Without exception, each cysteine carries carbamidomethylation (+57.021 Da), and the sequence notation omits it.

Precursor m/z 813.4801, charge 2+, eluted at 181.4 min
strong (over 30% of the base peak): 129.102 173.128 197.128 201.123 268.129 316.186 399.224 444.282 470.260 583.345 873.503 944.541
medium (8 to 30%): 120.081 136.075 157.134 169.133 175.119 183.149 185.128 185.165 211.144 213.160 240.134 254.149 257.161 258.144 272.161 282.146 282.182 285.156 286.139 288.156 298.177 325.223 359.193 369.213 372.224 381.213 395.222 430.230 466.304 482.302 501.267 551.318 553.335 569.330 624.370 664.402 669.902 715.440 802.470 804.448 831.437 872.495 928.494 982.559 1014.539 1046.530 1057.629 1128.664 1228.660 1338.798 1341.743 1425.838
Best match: TVSPLALAASSAIKPVT
Assignment confidence: 99%
Runners-up: nothing close
Molecular formula: C73H128N18O23; Theoretical neutral mass: 1624.9400 Da; Measured neutral mass: 1624.946 Da; Peptide ends: one end was not made by the enzyme
Peak annotations: {"173.128": "a2", "201.123": "b2", "254.149": "int SAI-18", "272.161": "int SAI", "282.182": "int PLA", "288.156": "b3", "298.177": "y3-18", "316.186": "y3", "325.223": "int KPV", "359.193": "int SSAI", "369.213": "int SPLA", "444.282": "y4", "466.304": "int PLALA", "551.318": "b6-18", "569.330": "b6", "664.402": "b7-18", "669.902": "y14^2", "715.440": "y7", "802.470": "y8", "873.503": "y9", "944.541": "y10", "1057.629": "y11", "1128.664": "y12", "1338.798": "y14", "1425.838": "y15"}

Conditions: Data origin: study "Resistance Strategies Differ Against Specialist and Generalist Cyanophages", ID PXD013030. Conditions of this sample: organism: Synechococcus; treatment: cyanophage infection. Digestion protease: trypsin. Spectra were acquired by HCD fragmentation; the instrument was Q Exactive.